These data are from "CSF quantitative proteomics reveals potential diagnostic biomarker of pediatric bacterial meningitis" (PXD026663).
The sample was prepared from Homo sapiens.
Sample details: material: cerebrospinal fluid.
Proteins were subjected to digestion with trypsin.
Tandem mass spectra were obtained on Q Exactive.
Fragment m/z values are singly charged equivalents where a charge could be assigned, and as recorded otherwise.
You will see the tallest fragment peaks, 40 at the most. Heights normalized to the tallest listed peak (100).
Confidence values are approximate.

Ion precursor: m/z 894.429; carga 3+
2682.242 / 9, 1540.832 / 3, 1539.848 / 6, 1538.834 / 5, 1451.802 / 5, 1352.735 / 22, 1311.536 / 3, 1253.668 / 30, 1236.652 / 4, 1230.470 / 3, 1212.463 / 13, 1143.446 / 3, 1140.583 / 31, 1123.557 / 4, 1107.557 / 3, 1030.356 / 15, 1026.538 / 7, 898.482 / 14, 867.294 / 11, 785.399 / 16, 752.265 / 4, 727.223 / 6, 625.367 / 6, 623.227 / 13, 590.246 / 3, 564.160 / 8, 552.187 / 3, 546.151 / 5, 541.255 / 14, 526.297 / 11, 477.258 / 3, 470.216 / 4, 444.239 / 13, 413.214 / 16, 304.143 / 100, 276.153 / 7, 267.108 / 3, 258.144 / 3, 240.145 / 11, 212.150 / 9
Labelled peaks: 304.14 -> b2; 1140.58 -> y9; 1253.67 -> y10; 1352.74 -> y11; 413.21 -> y3; 785.40 -> y6; 1030.36 -> b8; 898.48 -> y7; 623.23 -> b5; 1212.46 -> b10-H2O; 240.15 -> b2-CH4SO; 867.29 -> b7; 526.30 -> y4; 564.16 -> internal PC[+47.9847]AED; 276.15 -> y2; 1026.54 -> y8; 727.22 -> internal PC[+47.9847]AEDY; 1539.85 -> y13 iso1; 625.37 -> y5; 1451.80 -> y12; 1538.83 -> y13; 1236.65 -> y10-NH3; 752.27 -> b6; 1123.56 -> y9-NH3; 1230.47 -> b10; 1143.45 -> b9; 552.19 -> b4; 1311.54 -> b11-H2O; 267.11 -> internal HE; 258.14 -> y2-H2O
Best candidate: RM[+15.9949]PC[+47.9847]AEDYLSVVLNQLC[+57.0215]VLHEK (confidence 0.80) or RMP[+15.9949]C[+47.9847]AEDYLSVVLNQLC[+57.0215]VLHEK (confidence 0.05) or something else (confidence 0.15)
Same sequence; the site is what is uncertain.
Taxon: Homo sapiens
Measured neutral mass: 2680.265 Da